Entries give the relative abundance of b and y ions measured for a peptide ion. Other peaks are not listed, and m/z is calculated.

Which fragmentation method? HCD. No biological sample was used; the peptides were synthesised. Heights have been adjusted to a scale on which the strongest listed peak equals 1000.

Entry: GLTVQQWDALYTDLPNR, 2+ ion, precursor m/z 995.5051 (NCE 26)
171.113 [65] <b2>
175.119 [58] <y1>
272.160 [394] <b3>
289.162 [21] <y2>
371.229 [164] <b4>
386.215 [860] <y3>
499.287 [600] <b5>
499.299 [600] <y4>
614.326 [213] <y5>
627.346 [152] <b6>
715.373 [515] <y6>
810.394 [87] <y13++>
813.425 [102] <b7>
878.437 [769] <y7>
928.452 [57] <b8>
966.994 [19] <y16++>
991.521 [381] <y8>
999.489 [85] <b9>
1062.558 [416] <y9>
1112.573 [100] <b10>
1177.585 [710] <y10>
1275.637 [70] <b11>
1363.664 [1000] <y11>
1491.711 [668] <b13>
1491.723 [668] <y12>
1604.796 [47] <b14>
1619.781 [437] <y13>
1718.850 [38] <y14>
1819.897 [25] <y15>

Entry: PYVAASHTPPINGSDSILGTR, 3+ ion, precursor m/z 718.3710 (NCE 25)
175.119 [340] <y1>
261.123 [425] <b2>
333.188 [91] <y3>
360.192 [265] <b3>
414.206 [155] <b8++>
431.229 [68] <b4>
446.272 [172] <y4>
462.732 [53] <b9++>
502.266 [57] <b5>
510.259 [72] <y10++>
511.259 [73] <b10++>
567.801 [101] <b11++>
615.328 [102] <y12++>
624.822 [89] <b12++>
646.388 [126] <y6>
663.854 [1000] <y13++>
696.849 [118] <b14++>
726.357 [152] <b7>
826.424 [125] <y16++>
827.405 [427] <b8>
854.420 [174] <b17++>
861.942 [157] <y17++>
897.461 [338] <y18++>
905.469 [240] <y9>
939.473 [167] <b19++>
946.995 [463] <y19++>
1019.512 [272] <y10>
1028.526 [191] <y20++>
1326.701 [177] <y13>

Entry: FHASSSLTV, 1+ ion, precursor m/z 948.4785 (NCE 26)
285.135 [482] <b2>
356.172 [498] <b3>
443.204 [220] <b4>
530.236 [238] <b5>
617.268 [286] <b6>
664.351 [135] <y7>
730.352 [1000] <b7>
801.410 [152] <y8>
831.400 [750] <b8>

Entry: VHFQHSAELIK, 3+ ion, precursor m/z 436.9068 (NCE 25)
147.113 [551] <y1>
187.144 [2] <y3++>
237.135 [849] <b2>
260.197 [116] <y2>
287.184 [2] <y5++>
325.164 [318] <b5++>
330.700 [37] <y6++>
368.680 [220] <b6++>
373.281 [88] <y3>
384.203 [102] <b3>
399.229 [349] <y7++>
463.259 [40] <y8++>
468.720 [742] <b8++>
502.324 [82] <y4>
512.262 [126] <b4>
525.262 [439] <b9++>
536.793 [1000] <y9++>
573.361 [213] <y5>
581.804 [34] <b10++>
605.322 [478] <y10++>
649.320 [35] <b5>
660.393 [346] <y6>
736.353 [5] <b6>
797.452 [149] <y7>
807.390 [5] <b7>
925.510 [19] <y8>
936.432 [87] <b8>
1049.516 [90] <b9>
1072.579 [8] <y9>

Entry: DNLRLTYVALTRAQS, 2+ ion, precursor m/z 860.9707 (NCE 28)
230.077 [43] <b2>
499.262 [73] <b4>
675.378 [49] <y6>
708.902 [92] <b12++>
746.416 [120] <y7>
746.436 [120] <y13++>
803.457 [1000] <y14++>
808.449 [182] <b14++>
845.484 [57] <y8>
975.526 [40] <b8>
1008.547 [50] <y9>
1109.595 [76] <y10>
1159.647 [42] <b10>
1222.679 [49] <y11>

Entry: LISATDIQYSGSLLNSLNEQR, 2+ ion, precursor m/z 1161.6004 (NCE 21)
175.119 [297] <y1>
227.175 [82] <b2>
303.178 [339] <y2>
314.207 [39] <b3>
385.245 [47] <b4>
432.220 [288] <y3>
486.292 [146] <b5>
546.263 [691] <y4>
601.319 [541] <b6>
659.341 [225] <y12++>
659.347 [225] <y5>
714.403 [534] <b7>
746.379 [714] <y6>
842.462 [512] <b8>
860.422 [977] <y7>
969.482 [108] <y17++>
973.506 [761] <y8>
1005.000 [197] <y18++>
1005.525 [663] <b9>
1048.516 [584] <y19++>
1086.590 [334] <y9>
1092.557 [274] <b10>
1105.058 [22] <y20++>
1149.579 [90] <b11>
1173.622 [233] <y10>
1230.644 [726] <y11>
1236.611 [176] <b12>
1317.676 [1000] <y12>
1349.695 [198] <b13>
1462.779 [262] <b14>
1480.739 [772] <y13>
1576.822 [151] <b15>
1608.798 [677] <y14>
1663.854 [75] <b16>
1721.882 [147] <y15>
1776.938 [91] <b17>
1836.909 [130] <y16>
1890.981 [39] <b18>
1937.956 [51] <y17>

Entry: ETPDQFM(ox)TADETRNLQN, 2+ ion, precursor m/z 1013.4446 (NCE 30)
133.061 [37] <y1>
231.098 [80] <b2>
261.119 [310] <y2>
571.236 [161] <b5>
644.347 [248] <y5>
718.304 [202] <b6>
745.395 [322] <y6>
874.438 [310] <y7>
883.388 [69] <b15++>
898.399 [1000] <y15++>
989.465 [478] <y8>
1060.502 [427] <y9>
1161.549 [588] <y10>
1308.585 [418] <y11>
1455.653 [219] <y12>

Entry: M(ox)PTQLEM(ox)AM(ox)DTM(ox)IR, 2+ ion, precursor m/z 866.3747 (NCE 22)
175.119 [251] <y1>
245.095 [296] <b2>
288.203 [138] <y2>
346.143 [222] <b3>
435.238 [77] <y3>
474.202 [309] <b4>
536.286 [482] <y4>
587.286 [523] <b5>
629.777 [171] <y10++>
651.313 [308] <y5>
693.807 [159] <y11++>
716.328 [336] <b6>
744.331 [1000] <y12++>
792.857 [259] <y13++>
798.348 [320] <y6>
863.364 [160] <b7>
869.386 [604] <y7>
934.401 [143] <b8>
1016.421 [671] <y8>
1081.436 [419] <b9>
1145.464 [937] <y9>
1196.463 [165] <b10>
1258.548 [752] <y10>
1297.511 [47] <b11>
1386.606 [362] <y11>
1444.546 [53] <b12>
1487.654 [177] <y12>
1557.630 [82] <b13>

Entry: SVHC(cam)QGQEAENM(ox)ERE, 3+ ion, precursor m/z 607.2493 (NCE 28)
148.060 [60] <y1>
187.108 [52] <b2>
290.623 [54] <y4++>
304.162 [158] <y2>
324.167 [148] <b3>
335.142 [246] <b6++>
347.645 [130] <y5++>
399.172 [271] <b7++>
412.166 [58] <y6++>
433.204 [295] <y3>
447.685 [124] <y7++>
463.693 [485] <b8++>
484.197 [134] <b4>
499.211 [216] <b9++>
580.240 [316] <y4>
612.256 [298] <b5>
669.277 [258] <b6>
694.272 [1000] <b12++>
694.282 [1000] <y5>
797.336 [434] <b7>
823.325 [790] <y6>
894.362 [609] <y7>
926.378 [383] <b8>
997.416 [164] <b9>
1023.405 [310] <y8>
1126.458 [77] <b10>

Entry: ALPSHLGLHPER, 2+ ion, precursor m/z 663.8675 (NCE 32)
175.119 [81] <y1>
185.128 [34] <b2>
282.181 [8] <b3>
369.213 [4] <b4>
401.214 [139] <y3>
411.235 [15] <y7++>
479.764 [192] <y8++>
506.272 [33] <b5>
523.281 [84] <y9++>
538.273 [96] <y4>
571.807 [1000] <y10++>
619.356 [39] <b6>
628.349 [53] <y11++>
651.357 [37] <y5>
676.378 [14] <b7>
708.379 [328] <y6>
789.462 [19] <b8>
821.463 [183] <y7>
926.521 [32] <b9>
958.522 [59] <y8>
1045.554 [72] <y9>
1142.607 [163] <y10>
1152.616 [11] <b11>

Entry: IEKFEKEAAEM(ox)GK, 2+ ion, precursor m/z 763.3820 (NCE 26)
147.113 [22] <y1>
204.134 [110] <y2>
243.134 [117] <b2>
351.170 [164] <y3>
371.229 [96] <b3>
480.212 [81] <y4>
504.737 [5] <y9++>
518.297 [175] <b4>
551.249 [108] <y5>
578.271 [54] <y10++>
622.286 [146] <y6>
642.319 [1000] <y11++>
647.340 [161] <b5>
661.818 [41] <b11++>
690.329 [44] <b12++>
706.840 [283] <y12++>
751.329 [187] <y7>
775.435 [83] <b6>
879.424 [192] <y8>
904.477 [79] <b7>
975.515 [58] <b8>
1008.467 [192] <y9>
1046.552 [60] <b9>
1155.535 [287] <y10>
1175.594 [97] <b10>
1283.630 [63] <y11>
1322.630 [30] <b11>
1379.651 [19] <b12>

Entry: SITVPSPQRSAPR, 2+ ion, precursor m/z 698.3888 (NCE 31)
175.119 [361] <y1>
201.123 [578] <b2>
272.172 [130] <y2>
302.171 [1000] <b3>
343.209 [67] <y3>
401.239 [95] <b4>
430.241 [118] <y4>
498.273 [547] <y9++>
547.807 [276] <y10++>
598.331 [323] <y11++>
966.537 [76] <b9>
995.538 [795] <y9>
1053.569 [87] <b10>
1094.607 [46] <y10>
1124.606 [168] <b11>
1195.654 [94] <y11>
1221.659 [102] <b12>

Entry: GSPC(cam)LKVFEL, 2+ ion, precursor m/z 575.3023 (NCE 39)
132.102 [1000] <y1>
145.061 [346] <b2>
402.144 [81] <b4>
408.213 [112] <y3>
503.276 [455] <y8++>
515.228 [160] <b5>
635.376 [403] <y5>
742.392 [141] <b7>
748.460 [293] <y6>
889.460 [56] <b8>
908.491 [377] <y7>
1005.544 [70] <y8>

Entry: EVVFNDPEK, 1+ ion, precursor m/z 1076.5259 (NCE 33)
147.113 [104] <y1>
229.118 [345] <b2>
276.155 [97] <y2>
328.187 [177] <b3>
373.208 [1000] <y3>
475.255 [41] <b4>
488.235 [198] <y4>
602.278 [155] <y5>
704.325 [36] <b6>
749.346 [245] <y6>
848.415 [132] <y7>